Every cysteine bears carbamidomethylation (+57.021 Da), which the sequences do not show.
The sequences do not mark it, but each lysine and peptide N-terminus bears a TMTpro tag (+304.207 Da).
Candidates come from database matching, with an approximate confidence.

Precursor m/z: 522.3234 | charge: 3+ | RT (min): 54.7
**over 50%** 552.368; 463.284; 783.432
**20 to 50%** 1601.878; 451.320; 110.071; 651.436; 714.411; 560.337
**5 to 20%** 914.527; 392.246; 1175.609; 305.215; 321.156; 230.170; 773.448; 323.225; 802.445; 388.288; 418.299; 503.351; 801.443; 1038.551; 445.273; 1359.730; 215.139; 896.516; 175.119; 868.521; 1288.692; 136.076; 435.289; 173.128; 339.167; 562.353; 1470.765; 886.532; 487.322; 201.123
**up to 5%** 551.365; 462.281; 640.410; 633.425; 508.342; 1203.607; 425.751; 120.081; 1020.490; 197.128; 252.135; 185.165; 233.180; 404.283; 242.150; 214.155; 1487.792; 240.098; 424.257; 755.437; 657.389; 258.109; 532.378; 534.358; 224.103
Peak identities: {"451.320": "y1 +K", "552.368": "y2 +T", "651.436": "y3 +V", "392.246": "b1 +S", "463.284": "b2 +A", "560.337": "b3 +P", "657.389": "b4 +P", "714.411": "b5 +G", "801.443": "b6 +S", "914.527": "b7 +L", "534.358": "y2-18", "633.425": "y3-18", "445.273": "b2-18", "783.432": "b6-18", "896.516": "b7-18", "435.289": "a2", "773.448": "a6", "886.532": "a7", "173.128": "int(SL-28)", "201.123": "int(SL)", "252.135": "int(PPG)", "339.167": "int(PPGS)", "305.215": "intact tag"}
Best match: SAPPGSLVTK
Confidence in the match: confident, 99%
Modifications: only the fixed ones | Molecular formula: C58[13C]14H123N13[15N]4O20 | Theoretical neutral mass: 1563.9481 Da | Order not fixed by the main ion series: none

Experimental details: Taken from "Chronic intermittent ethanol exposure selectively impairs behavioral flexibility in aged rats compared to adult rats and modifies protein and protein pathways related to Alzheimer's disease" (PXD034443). The biological source of the sample is Rattus norvegicus. The sample: material: hippocampus; time: young adult (8 weeks old at start); tmt mix: ethanol gavage and water gavage rats; fraction: 10. Proteins were proteolysed with trypsin. Data were collected on Q Exactive HF.